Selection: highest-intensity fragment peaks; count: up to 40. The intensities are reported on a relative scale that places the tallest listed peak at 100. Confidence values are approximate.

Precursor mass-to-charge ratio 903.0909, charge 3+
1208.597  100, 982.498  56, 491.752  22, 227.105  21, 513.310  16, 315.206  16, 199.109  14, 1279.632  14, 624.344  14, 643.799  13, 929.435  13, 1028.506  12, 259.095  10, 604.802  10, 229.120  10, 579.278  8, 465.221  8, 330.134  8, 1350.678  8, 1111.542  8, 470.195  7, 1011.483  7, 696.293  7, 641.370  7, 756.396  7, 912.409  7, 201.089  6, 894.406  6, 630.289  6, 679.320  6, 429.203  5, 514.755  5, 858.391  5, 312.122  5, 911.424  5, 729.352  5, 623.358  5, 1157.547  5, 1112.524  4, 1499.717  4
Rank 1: QKDEEVEAVEEAAAPEPEDQPTPAK
Estimated confidence: 99%
Modified residues: none; Elemental formula: C114H179N29O47; Theoretical neutral mass: 2706.2508 Da; Precursor error: +0.0 ppm; Explained intensity: 97%; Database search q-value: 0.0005; Measured neutral mass: 2706.251 Da
Interpreted peaks: 199.109 (PT internal), 201.089 (EA internal), 227.105 (PE internal), 229.120 (EV internal), 259.095 (EE internal), 312.122 (EEA-H2O internal), 315.206 (y3), 330.134 (EEA internal), 429.203 (EVEA internal), 465.221 (b8^2+), 470.195 (PEDQ internal), 491.752 (y9^2+), 513.310 (y5), 514.755 (b9^2+), 579.278 (b10^2+), 604.802 (y11^2+), 623.358 (y6-H2O), 624.344 (y6-NH3), 641.370 (y6), 643.799 (b11^2+), 679.320 (b12^2+), 696.293 (PEPEDQ internal), 729.352 (b6), 756.396 (y7), 858.391 (b7), 911.424 (b8-H2O), 912.409 (b8-NH3), 929.435 (b8), 982.498 (y9), 1011.483 (b9-NH3), 1028.506 (b9), 1111.542 (y10), 1157.547 (b10), 1208.597 (y11), 1279.632 (y12), 1350.678 (y13), 1499.717 (b14)

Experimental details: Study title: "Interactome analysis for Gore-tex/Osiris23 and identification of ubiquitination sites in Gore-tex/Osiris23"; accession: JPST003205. The sample originates from Drosophila melanogaster. Sample details: strain: Schneider 2 (S2) cells; material: cultured cells; medium: Sf-900II serum-free medium. enzyme=trypsin.